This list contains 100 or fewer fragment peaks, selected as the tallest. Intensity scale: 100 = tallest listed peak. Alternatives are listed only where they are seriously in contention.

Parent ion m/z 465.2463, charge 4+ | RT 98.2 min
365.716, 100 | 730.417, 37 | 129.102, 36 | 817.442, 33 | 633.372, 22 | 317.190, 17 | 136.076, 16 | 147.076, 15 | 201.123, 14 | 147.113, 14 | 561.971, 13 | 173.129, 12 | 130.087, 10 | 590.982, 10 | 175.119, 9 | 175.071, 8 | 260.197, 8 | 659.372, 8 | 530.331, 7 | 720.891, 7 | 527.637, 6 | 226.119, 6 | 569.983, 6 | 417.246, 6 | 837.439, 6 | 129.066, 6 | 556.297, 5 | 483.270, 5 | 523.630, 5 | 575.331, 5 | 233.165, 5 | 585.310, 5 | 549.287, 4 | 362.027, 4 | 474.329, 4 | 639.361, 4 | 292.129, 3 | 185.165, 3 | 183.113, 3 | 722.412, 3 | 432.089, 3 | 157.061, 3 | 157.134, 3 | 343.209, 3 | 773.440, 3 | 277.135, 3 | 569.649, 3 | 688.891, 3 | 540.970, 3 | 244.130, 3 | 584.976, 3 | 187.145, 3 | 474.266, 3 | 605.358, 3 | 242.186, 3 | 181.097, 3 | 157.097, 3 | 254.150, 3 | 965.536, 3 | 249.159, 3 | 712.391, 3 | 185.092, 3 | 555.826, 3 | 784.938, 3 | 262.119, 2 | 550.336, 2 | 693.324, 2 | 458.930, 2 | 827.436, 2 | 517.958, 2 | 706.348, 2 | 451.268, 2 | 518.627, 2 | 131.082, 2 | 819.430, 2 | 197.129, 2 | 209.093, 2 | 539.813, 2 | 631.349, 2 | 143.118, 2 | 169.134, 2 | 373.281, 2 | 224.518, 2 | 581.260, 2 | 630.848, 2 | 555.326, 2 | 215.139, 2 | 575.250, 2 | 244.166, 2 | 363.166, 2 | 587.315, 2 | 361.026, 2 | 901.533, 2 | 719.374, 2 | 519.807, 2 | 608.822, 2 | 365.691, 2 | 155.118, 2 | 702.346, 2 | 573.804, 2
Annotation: {"y1": 147.11, "y2": 260.20, "y3": 373.28, "y3++": 187.15, "y4": 474.33, "y6": 722.41, "y7": 837.44, "y8": 965.54, "y8++": 483.27, "y9++": 539.81, "y10++": 575.33, "y11++": 639.36, "y12++": 720.89, "y13++": 784.94, "y13+++": 523.63, "y14+++": 561.97, "y15+++": 590.98, "b2": 175.07, "b5": 581.26, "y1-H2O": 129.10, "y1-NH3": 130.09, "y2-H2O": 242.19, "y7-CH4SO": 773.44, "y7-H2O": 819.43, "y8-CH4SO": 901.53, "y8-CH4SO++": 451.27, "y8-H2O++": 474.27, "y11-NH3++": 630.85, "y12-CH4SO++": 688.89, "b2-H2O": 157.06, "a2": 147.08, "YQA internal": 363.17, "imm Y": 136.08, "y11-NH3++ iso1": 631.35}
Suggested sequence: SSDKYQAIKDTM[+15.9949]TILK
How sure: 0.99
Chemical formula: C80H136N20O28S; Error: +0.4 ppm; Backbone bonds with an ion: 14 of 15; Organism: Drosophila melanogaster; Measured neutral mass: 1856.956 Da; Order not shown by the fragments: T11-M12

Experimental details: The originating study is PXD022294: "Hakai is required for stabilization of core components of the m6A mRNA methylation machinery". The sample was prepared from Drosophila melanogaster. Sample details: strain: S2R+; material: cells; genotype: control knockdown (lacZ dsRNA). Digestion was done with trypsin. Instrument = Q Exactive Plus; fragmentation = HCD.